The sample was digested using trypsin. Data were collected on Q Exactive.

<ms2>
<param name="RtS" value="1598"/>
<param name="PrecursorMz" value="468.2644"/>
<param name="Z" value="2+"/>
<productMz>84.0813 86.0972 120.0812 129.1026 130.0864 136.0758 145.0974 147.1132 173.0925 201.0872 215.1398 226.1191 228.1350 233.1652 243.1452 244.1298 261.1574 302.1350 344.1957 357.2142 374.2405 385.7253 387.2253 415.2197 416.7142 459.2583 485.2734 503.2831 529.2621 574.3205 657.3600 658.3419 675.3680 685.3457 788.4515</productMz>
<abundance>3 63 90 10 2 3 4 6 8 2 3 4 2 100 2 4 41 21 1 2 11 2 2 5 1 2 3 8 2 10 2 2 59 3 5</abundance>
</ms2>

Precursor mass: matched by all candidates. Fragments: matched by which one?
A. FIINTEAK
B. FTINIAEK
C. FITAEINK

C fits best. Ion matches (b and y): 5 for A, 4 for B and 7 for C.

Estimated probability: 0.99
Matched peaks: 147.1132 [y1] | 374.2405 [y3] | 503.2831 [y4] | 574.3205 [y5] | 788.4515 [y7] | 261.1574 [b2] | 675.3680 [b6] | 129.1026 [y1-H2O] | 130.0864 [y1-NH3] | 243.1452 [y2-H2O] | 244.1298 [y2-NH3] | 357.2142 [y3-NH3] | 485.2734 [y4-H2O] | 658.3419 [y6-NH3] | 385.7253 [y7-H2O++] | 344.1957 [b3-H2O] | 657.3600 [b6-H2O] | 233.1652 [a2] | 459.2583 [p-H2O++] | 145.0974 [internal TA-CO] | 173.0925 [internal TA] | 201.0872 [internal AE] | 215.1398 [internal IT] | 228.1350 [internal IN] | 302.1350 [internal TAE] | 415.2197 [internal ITAE] | 84.0813 [immonium K-NH3] | 86.0972 [immonium L/I] | 120.0812 [immonium F]